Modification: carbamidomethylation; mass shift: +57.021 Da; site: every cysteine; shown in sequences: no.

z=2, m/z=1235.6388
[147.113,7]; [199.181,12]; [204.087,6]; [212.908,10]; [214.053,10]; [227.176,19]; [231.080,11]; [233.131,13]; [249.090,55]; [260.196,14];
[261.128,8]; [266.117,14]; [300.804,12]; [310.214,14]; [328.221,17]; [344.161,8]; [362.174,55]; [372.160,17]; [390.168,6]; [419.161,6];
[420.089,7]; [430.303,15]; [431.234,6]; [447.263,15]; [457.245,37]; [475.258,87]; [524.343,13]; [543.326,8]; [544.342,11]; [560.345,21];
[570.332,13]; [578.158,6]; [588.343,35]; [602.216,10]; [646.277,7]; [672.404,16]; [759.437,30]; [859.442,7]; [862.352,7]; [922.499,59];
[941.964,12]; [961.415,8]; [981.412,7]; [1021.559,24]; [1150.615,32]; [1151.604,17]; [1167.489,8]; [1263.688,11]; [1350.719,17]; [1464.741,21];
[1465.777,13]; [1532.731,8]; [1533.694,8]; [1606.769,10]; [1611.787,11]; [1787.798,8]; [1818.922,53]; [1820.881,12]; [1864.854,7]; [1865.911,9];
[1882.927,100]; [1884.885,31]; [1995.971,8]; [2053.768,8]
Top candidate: IITM(ox)LPSSM(ox)NSIEVYSGANGILK [secure, 99%]
Mods: oxidation on M4 and oxidation on M9
Elemental formula: C107H180N26O36S2
Calculated monoisotopic mass: 2469.2495 Da
Mass error: +5.5 ppm
Matched intensity: 76%
Backbone bonds with an ion: 17 of 22
Protein match: 3-hydroxyisobutyrate dehydrogenase, mitochondrial (Hibadh, P29266)
Observed mass: 2469.263 Da
Marked peaks:
147.113 → y_1
199.181 → a_2
227.176 → b_2
231.080 → int. TM(ox)-H2O
233.131 → int. M(ox)L-CO
249.090 → int. TM(ox)
260.196 → y_2
261.128 → int. M(ox)L
310.214 → b_3-H2O
328.221 → b_3
344.161 → int. ITM(ox)-H2O
362.174 → int. ITM(ox)
419.161 → int. PSSM(ox)
430.303 → y_4
447.263 → a_4
457.245 → b_4-H2O
475.258 → b_4
524.343 → b_5-CH4SO
544.342 → y_5
560.345 → a_5
570.332 → b_5-H2O
588.343 → b_5
672.404 → y_7
759.437 → y_8
922.499 → y_9
941.964 → y_18^2
1021.559 → y_10
1150.615 → y_11
1263.688 → y_12
1350.719 → y_13
1464.741 → y_14
1611.787 → y_15
1818.922 → y_18-CH4SO
1865.911 → y_18-NH3
1882.927 → y_18
1995.971 → y_19

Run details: The sample material stems from Rattus norvegicus. Recorded for this sample: strain: Sprague-Dawley; material: liver; treatment: disulfiram; dose: 100 mg/kg body weight; medium: standard diet; time: 12 weeks. Enzyme: trypsin. The mass spectrometer used was Q Exactive, with HCD as the fragmentation method.